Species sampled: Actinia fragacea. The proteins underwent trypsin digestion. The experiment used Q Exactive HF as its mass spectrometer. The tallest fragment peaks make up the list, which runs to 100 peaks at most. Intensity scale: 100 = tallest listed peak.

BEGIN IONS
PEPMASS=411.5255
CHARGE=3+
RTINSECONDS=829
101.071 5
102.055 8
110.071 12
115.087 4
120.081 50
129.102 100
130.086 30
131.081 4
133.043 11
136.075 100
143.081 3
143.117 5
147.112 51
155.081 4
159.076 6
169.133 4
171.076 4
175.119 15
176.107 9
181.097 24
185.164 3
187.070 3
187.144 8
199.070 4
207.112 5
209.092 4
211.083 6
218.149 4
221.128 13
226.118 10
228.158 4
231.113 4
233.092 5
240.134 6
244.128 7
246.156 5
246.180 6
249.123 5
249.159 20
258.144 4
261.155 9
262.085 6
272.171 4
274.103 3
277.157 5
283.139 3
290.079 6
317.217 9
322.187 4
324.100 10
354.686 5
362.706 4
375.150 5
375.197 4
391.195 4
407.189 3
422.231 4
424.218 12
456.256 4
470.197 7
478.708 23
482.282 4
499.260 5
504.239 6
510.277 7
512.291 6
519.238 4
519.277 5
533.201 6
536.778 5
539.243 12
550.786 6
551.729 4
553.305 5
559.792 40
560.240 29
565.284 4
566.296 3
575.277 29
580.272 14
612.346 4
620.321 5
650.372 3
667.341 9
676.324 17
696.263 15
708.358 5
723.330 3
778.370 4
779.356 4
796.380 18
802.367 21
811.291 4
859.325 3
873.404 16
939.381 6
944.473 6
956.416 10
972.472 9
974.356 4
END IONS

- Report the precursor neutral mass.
  That works out to 1231.555 Da: (m/z − 1.00728) × 3.

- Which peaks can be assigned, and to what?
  {"y1+": 147.112, "y2+": 261.155, "y2++": 131.081, "y3+": 424.218, "y4+": 539.243, "y5+": 667.341, "y6+": 796.380, "y7+": 956.416, "y7++": 478.708, "y8++": 560.240, "b2+": 277.157, "y1-H2O+": 129.102, "y1-NH3+": 130.086, "y2-NH3+": 244.128, "y3-NH3+": 407.189, "y6-H2O+": 778.370, "y6-NH3+": 779.356, "y7-NH3+": 939.381, "y7-NH3++": 470.197, "y8-NH3++": 551.729, "a2+": 249.159, "C[+57.0215]EKD internal": 533.201, "Imm-E": 102.055, "Imm-C(cam)": 133.043, "Imm-Y": 136.075}

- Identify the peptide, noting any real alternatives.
  - LYC[+57.0215]EKDYNK (very high)

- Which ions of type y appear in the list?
  y1, y2, y3, y4, y5, y6, y7 and y8.

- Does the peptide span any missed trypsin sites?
  1 found, after K5.

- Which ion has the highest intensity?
  At m/z 136.075 the ion is Imm-Y, which denotes the immonium ion of tyrosine.

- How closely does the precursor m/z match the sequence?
  Theory gives m/z 411.5254; the error is then +0.3 ppm.